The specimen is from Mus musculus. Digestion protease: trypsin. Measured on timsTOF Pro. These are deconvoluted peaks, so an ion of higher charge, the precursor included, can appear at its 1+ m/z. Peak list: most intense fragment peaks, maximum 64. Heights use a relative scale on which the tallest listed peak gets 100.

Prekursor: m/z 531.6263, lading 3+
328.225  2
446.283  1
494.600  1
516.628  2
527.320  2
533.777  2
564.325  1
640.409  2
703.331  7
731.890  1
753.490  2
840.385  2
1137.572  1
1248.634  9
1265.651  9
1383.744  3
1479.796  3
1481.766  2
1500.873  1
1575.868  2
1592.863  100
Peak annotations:
y(6)+	703.331
y(7)+ +H	840.385
y(9)++ +IL	533.777
y(10)+ +A	1137.572
y(11)+ +Q	1265.651
y(12)+ +K[hydroxyisobutyryl]	1479.796
b(2)+ +IK[hydroxyisobutyryl]	328.225
b(4)+ +QA	527.320
b(5)+ +I	640.409
b(6)+ +L	753.490
y(11)-NH3+	1248.634
y(12)-NH3++	731.890
p+	1592.863
What it could be:
1. IK[hydroxyisobutyryl]QAILHPDTNEK (confidence 90%)
PTMs: hydroxyisobutyrylation on K2; Calculated mass: 1591.8570 Da; Error: +0.1 ppm; Share of listed intensity explained: 92%; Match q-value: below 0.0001; Taxon: Mus musculus; Residues the ladder does not order: P8-K13